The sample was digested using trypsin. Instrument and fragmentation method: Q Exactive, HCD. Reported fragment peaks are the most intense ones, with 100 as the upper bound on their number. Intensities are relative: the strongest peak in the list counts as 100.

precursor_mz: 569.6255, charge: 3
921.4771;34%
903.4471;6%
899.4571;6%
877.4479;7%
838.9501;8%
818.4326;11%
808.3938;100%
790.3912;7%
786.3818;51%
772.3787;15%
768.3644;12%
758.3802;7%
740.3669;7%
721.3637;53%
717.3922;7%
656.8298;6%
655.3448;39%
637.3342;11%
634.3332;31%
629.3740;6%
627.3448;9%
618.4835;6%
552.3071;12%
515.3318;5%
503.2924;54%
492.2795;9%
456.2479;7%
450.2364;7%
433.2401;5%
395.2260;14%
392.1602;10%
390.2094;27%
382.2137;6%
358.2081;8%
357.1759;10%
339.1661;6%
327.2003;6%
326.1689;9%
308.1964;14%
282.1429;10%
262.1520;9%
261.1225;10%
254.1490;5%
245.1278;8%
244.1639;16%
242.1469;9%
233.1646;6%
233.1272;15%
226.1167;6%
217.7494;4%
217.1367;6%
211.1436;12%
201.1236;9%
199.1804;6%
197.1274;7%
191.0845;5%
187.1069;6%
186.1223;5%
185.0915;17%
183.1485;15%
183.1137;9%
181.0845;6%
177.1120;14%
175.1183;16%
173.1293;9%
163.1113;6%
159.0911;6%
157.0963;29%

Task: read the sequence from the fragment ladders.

Charge 3+ and m/z 569.6255 put the neutral mass of the precursor at 1705.855 Da.

Stepping through the y ions from the C-terminus, beginning from water plus a proton (19.018):
y1 175.1183: +156.1005 = R
y2 262.1520: +87.0337 = S
y3 390.2094: +128.0574 = Q
y4 503.2924: +113.0830 = L/I
y5 634.3332: +131.0408 = M
y6 721.3637: +87.0305 = S
y7 808.3938: +87.0301 = S
y8 921.4771: +113.0833 = L/I
Final y -> MH+: 785.38 = a stretch that the mass alone does not identify

For the b series, read from the N-terminus and start from a proton (1.007):
b2 185.0915: +184.0842 = possibly P + S (order not shown)
b3 282.1429: +97.0514 = P
b4 395.2260: +113.0831 = L/I
b5 492.2795: +97.0535 = P
b6 655.3448: +163.0653 = Y
b7 786.3818: +131.0370 = M
b8 899.4571: +113.0753 = L/I

Result: [184.0842]PLPYMLSSMLQSR, incomplete where a mass is shown. Read L as L or I.

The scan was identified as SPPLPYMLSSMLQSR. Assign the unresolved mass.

184.0842 = SP (calculated 184.085)
Peptide mass: 1705.853 Da (calculated).

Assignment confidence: 99%
Peak identities: a(2) (157.0963), int. LS-CO (173.1293), y(1) (175.1183), int. LS-H2O (183.1137), int. PL-CO (183.1485), b(2) (185.0915), int. LS (201.1236), int. PL (211.1436), int. PY-CO (233.1272), int. LQ (242.1469), y(2)-NH3 (245.1278), a(3) (254.1490), int. PY (261.1225), y(2) (262.1520), b(3) (282.1429), int. PPL (308.1964), y(3) (390.2094), int. PYM (392.1602), b(4) (395.2260), b(5) (492.2795), y(4) (503.2924), a(6) (627.3448), y(5) (634.3332), b(6)-H2O (637.3342), b(6) (655.3448), y(11)^2+ (656.8298), y(6) (721.3637), b(7)-H2O (768.3644), b(7) (786.3818), y(7)-H2O (790.3912), y(7) (808.3938), b(8) (899.4571), y(8) (921.4771)